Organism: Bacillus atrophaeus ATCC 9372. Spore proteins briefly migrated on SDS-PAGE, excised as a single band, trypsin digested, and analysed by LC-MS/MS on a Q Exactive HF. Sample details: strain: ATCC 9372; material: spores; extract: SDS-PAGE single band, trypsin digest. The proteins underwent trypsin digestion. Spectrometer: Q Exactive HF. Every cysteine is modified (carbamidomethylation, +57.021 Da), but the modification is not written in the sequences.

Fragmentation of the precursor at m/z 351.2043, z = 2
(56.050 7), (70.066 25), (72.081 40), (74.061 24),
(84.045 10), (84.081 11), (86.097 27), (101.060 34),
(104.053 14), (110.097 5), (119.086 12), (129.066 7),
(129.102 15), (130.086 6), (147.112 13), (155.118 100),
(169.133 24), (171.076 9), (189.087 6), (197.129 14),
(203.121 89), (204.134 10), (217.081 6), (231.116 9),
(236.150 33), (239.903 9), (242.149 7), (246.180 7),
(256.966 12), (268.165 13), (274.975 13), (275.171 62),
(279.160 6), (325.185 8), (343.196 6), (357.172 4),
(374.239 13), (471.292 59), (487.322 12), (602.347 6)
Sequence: VMPVAGK 99%
Modifications: none | Monoisotopic mass: 700.3942 Da | Precursor error: -0.2 ppm | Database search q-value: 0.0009 | Protein match: Permease IIC component (BATR1942_17130, A0ABN3ZFH6)
Identified fragments: 70.07 is immonium P | 72.08 is immonium V | 84.08 is immonium K-NH3 | 104.05 is immonium M | 129.07 is int AG | 129.10 is y1-H2O | 130.09 is y1-NH3 | 147.11 is y1 | 169.13 is int PV-CO | 197.13 is int PV | 203.12 is a2 | 204.13 is y2 | 231.12 is b2 | 236.15 is y5^2 | 268.17 is int PVA | 275.17 is y3 | 325.19 is int PVAG | 374.24 is y4 | 471.29 is y5